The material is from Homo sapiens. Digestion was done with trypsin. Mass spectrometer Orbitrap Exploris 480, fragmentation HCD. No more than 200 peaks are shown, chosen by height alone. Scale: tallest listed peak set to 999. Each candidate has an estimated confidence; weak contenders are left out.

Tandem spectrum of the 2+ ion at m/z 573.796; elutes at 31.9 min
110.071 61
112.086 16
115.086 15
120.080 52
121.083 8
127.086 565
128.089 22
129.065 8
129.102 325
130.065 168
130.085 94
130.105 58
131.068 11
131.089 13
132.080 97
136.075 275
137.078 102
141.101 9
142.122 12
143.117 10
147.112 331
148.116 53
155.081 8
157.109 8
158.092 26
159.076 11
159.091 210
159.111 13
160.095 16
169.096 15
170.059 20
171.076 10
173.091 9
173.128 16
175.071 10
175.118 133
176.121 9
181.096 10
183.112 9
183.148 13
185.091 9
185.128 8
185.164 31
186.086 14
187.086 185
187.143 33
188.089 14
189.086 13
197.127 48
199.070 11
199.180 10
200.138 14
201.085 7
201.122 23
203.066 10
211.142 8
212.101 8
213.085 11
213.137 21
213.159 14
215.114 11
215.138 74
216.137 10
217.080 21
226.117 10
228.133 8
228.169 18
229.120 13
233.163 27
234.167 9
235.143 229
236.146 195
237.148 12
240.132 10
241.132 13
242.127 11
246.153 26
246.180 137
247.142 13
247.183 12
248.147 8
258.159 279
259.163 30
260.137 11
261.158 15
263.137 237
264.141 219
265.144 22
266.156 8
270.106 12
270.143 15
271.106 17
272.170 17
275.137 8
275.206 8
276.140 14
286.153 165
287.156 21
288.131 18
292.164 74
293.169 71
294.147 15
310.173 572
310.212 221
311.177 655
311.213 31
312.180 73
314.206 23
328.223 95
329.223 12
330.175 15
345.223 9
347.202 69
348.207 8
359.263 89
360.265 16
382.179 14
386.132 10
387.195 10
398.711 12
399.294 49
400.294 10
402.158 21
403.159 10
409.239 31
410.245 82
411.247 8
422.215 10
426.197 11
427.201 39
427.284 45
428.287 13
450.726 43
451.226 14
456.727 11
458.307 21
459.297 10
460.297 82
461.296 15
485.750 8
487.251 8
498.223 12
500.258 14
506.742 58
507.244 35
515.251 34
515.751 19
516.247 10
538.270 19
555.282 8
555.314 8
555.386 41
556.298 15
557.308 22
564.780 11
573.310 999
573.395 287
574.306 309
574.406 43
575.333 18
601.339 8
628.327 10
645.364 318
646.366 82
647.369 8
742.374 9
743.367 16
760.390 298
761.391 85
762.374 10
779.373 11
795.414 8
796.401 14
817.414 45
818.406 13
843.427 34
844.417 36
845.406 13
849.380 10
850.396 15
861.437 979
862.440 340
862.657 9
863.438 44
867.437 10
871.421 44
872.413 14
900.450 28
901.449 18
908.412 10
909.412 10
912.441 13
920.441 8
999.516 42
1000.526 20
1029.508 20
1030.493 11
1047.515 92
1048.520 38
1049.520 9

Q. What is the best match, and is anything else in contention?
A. {"VWTDANLTAR": 0.99}

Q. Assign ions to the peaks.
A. 112.086 -> immonium R-NH3; 157.109 -> y1-H2O; 158.092 -> y1-NH3; 159.091 -> immonium W; 160.095 -> immonium W 13C; 175.118 -> y1; 176.121 -> y1 13C; 246.153 -> y2; 258.159 -> a2; 259.163 -> a2 13C; 286.153 -> b2; 287.156 -> b2 13C; 330.175 -> y3-NH3; 347.202 -> y3; 348.207 -> y3 13C; 402.158 -> internal TDAN; 403.159 -> internal WTD; 422.215 -> y8-H2O 2+; 515.251 -> y9-H2O 2+; 515.751 -> y9-H2O 2+ 13C; 645.364 -> y6; 646.366 -> y6 13C; 647.369 -> y6 13C2; 742.374 -> y7-H2O; 743.367 -> y7-NH3; 760.390 -> y7; 761.391 -> y7 13C; 843.427 -> y8-H2O; 844.417 -> y8-NH3; 861.437 -> y8; 862.440 -> y8 13C; 863.438 -> y8 13C2; 1029.508 -> y9-H2O; 1030.493 -> y9-NH3; 1047.515 -> y9; 1048.520 -> y9 13C; 1049.520 -> y9 13C2

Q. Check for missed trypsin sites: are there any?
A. No.

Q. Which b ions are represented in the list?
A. b2.

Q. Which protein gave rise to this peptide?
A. Lymphocyte antigen 6K (LY6K, Q17RY6), residues 15 to 24.

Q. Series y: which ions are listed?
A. y1, y2, y3, y6, y7, y8 and y9.